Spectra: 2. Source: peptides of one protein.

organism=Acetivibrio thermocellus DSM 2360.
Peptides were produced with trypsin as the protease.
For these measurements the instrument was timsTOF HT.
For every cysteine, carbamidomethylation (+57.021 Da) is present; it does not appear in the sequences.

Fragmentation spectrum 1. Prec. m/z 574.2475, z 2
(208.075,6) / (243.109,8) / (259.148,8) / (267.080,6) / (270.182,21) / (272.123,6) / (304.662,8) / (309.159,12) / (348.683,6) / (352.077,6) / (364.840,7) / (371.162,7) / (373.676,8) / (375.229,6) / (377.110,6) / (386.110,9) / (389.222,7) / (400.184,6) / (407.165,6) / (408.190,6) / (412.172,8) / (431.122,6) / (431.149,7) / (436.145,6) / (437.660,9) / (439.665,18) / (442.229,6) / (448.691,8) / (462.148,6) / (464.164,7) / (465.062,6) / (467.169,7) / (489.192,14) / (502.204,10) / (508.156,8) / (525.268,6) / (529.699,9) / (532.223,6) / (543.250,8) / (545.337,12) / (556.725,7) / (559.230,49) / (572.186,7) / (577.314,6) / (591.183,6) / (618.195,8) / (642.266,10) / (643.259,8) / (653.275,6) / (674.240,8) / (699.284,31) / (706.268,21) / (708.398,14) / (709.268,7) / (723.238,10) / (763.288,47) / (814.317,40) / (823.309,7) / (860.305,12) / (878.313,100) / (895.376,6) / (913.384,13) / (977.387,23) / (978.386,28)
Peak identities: 243.109 is y2 +SH | 371.162 is y3 +Q | 502.204 is y4 +M | 559.230 is y5 +G | 706.268 is y6 +M(ox) | 763.288 is y7 +G | 878.313 is y8 +D | 439.665 is y8 2+ | 977.387 is y9 +V | 489.192 is y9 2+ | 270.182 is b3 +GLV | 442.229 is b5 +DG | 642.266 is y6-CH4SO | 699.284 is y7-CH4SO | 814.317 is y8-CH4SO | 860.305 is y8-H2O | 431.149 is y8-NH3 2+ | 913.384 is y9-CH4SO | 525.268 is b6-CH4SO | 272.123 is int VDG | 377.110 is int DGM(ox)G | 464.164 is int M(ox)GMQ | 978.386 is y9 M+1
Putative IDs: {"GLVDGM(ox)GMQSH": "98%"}

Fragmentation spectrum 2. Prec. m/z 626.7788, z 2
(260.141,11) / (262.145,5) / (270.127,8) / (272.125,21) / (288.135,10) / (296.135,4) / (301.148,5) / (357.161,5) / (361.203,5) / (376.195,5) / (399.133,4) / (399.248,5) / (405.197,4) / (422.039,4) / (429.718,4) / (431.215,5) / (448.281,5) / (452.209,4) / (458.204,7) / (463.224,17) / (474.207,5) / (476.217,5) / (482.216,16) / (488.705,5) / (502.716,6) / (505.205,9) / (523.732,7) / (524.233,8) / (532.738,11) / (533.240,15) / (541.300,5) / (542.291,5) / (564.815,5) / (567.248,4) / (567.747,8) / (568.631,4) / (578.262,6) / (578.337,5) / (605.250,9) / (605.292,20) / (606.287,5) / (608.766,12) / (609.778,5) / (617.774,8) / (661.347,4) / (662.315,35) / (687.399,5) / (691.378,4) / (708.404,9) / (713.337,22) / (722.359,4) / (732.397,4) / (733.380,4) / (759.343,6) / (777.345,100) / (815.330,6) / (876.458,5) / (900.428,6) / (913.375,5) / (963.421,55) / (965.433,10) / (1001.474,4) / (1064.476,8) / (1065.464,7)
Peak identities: 361.203 is y3 +VDK | 605.292 is y5 +PM(ox) | 662.315 is y6 +G | 777.345 is y7 +N(deam) | 963.421 is y8 +W | 482.216 is y8 2+ | 1064.476 is y9 +T | 532.738 is y9 2+ | 476.217 is b4 | 541.300 is y5-CH4SO | 759.343 is y7-H2O | 523.732 is y9-H2O 2+ | 524.233 is y9-NH3 2+ | 567.248 is y10-H2O 2+ | 567.747 is y10-NH3 2+ | 272.125 is b3-H2O | 458.204 is b4-H2O | 617.774 is precursor-H2O 2+ | 260.141 is int TW-CO | 288.135 is int TW | 533.240 is y9 2+ M+1
Putative IDs: {"TSTWN(deam)GPM(ox)VDK": "95%", "TSTWN(deam)GP(ox)MVDK": "5%"}
The fragments leave the site open.

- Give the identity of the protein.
  Beta-xylanase (Cthe_1838, A3DGI0).

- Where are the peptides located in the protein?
  TSTWNGPMVDK (75-85), GLVDGMGMQSH (430-440).

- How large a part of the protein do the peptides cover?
  4%, that is 22 of 619 residues.